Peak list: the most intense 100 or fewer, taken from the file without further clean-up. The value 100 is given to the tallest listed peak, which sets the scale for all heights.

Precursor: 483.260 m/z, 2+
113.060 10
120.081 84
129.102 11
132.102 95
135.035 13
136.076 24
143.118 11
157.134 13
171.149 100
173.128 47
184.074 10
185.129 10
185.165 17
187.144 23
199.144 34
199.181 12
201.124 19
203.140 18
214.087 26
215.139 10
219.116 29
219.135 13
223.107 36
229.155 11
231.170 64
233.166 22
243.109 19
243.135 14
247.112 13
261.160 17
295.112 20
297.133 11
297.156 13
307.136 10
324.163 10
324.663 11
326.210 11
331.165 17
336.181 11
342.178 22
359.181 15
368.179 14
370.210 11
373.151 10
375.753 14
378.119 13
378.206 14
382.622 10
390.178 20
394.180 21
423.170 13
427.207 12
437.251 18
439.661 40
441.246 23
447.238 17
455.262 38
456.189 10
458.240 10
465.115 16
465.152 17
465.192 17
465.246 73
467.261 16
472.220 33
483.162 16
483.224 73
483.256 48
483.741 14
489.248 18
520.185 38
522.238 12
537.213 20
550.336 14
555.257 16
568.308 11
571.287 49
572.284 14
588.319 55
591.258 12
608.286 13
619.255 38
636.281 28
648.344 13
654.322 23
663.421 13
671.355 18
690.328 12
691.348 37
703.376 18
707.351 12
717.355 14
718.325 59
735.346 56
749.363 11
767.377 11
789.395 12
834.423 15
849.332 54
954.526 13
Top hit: VVNGAFM[Oxidation]VL
Estimated confidence: secure, 99%
Runners-up: none close
PTMs: oxidation on M7
Calculated monoisotopic mass: 964.5052 Da
Bond coverage: 6 of 8
Source protein: DDB1- and CUL4-associated factor 5 (DCAF5, Q96JK2)
Taxon: Homo sapiens
Order not fixed by the main ion series: N3-G4
Assigned peaks: 171.149 [a2] | 132.102 [y1] | 120.081 [imm. F] | 231.170 [y2] | 718.325 [b7-17] | 735.346 [b7] | 588.319 [b6] | 571.287 [b6-17] | 199.144 [b2] | 441.246 [b5] | 342.178 [internal-VNGA] | 394.180 [internal-FM[Oxidation]V] | 390.178 [internal-NGAF] | 243.109 [internal-NGA] | 671.355 [b7-64] | 703.376 [y7-64] | 834.423 [b8] | 378.206 [y3] | 423.170 [internal-GAFM[Oxidation]] | 707.351 [a7] | 767.377 [y7] | 370.210 [b4]

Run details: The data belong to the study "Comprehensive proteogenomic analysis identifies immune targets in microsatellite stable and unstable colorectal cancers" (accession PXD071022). The material is from Homo sapiens. Sample details: material: primary tumor tissue (colon); clinical group: colorectal adenocarcinoma; extract: HLA class I peptides (W6/32 immunoprecipitation). Which protease was used? None; the peptides were measured undigested. Source instrument: Orbitrap Ascend.